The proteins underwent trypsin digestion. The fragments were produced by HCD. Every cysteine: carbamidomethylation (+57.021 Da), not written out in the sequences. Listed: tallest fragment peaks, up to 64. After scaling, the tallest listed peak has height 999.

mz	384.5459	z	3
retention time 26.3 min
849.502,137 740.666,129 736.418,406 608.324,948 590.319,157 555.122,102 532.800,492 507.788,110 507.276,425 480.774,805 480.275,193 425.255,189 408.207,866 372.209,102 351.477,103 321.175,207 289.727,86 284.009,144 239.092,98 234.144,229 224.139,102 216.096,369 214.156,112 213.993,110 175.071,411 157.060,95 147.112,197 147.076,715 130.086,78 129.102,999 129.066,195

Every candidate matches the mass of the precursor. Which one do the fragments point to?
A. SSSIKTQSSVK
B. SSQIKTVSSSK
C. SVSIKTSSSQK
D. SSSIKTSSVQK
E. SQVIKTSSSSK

Pick B, SSQIKTVSSSK.

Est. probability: 99%
Ions assigned: {"129.102": "y1-H2O", "608.324": "y6", "408.207": "y4", "480.774": "y9-NH3^2", "147.076": "a2", "532.800": "y10^2", "507.276": "y5", "175.071": "b2", "736.418": "y7", "216.096": "int SQ", "234.144": "y2", "321.175": "y3", "147.112": "y1", "480.275": "y9-H2O^2", "425.255": "y8^2", "590.319": "y6-H2O", "849.502": "y8", "157.060": "b2-H2O", "130.086": "y1-NH3"}